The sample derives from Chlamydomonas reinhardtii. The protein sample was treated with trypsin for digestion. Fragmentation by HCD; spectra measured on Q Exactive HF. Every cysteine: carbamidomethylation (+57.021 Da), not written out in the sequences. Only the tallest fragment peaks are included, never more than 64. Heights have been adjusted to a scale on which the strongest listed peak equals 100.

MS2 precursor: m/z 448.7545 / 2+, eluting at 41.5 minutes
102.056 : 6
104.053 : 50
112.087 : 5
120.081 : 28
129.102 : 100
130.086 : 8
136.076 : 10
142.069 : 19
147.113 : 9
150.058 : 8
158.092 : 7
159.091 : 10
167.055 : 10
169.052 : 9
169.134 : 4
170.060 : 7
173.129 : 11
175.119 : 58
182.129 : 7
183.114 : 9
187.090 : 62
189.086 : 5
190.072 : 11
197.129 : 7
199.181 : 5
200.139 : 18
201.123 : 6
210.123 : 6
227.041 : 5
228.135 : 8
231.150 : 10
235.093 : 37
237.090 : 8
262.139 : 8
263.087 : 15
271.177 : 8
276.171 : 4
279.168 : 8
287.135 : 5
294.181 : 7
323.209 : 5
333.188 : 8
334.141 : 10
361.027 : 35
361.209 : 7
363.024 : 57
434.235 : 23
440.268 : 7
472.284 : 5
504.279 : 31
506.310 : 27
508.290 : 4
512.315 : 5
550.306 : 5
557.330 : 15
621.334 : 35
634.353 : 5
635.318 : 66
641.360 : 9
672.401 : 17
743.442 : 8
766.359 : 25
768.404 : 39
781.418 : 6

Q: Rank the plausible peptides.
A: KFDAFLR
P(correct): 0.95

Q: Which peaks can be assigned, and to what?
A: {"175.119": "y1", "768.404": "y6", "621.334": "y5", "120.081": "imm(F)", "506.310": "y4", "271.177": "y2-NH3", "158.092": "y1-NH3", "112.087": "imm(R-NH3)", "276.171": "b2"}

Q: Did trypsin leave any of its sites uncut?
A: Missed cleavage count: 1; located after K1.

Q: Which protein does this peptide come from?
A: AAA+ ATPase domain-containing protein (CHLRE_16g685450v5, A0A2K3CUR8), residues 2023 to 2029 (not unique: other genes encoding it, 1).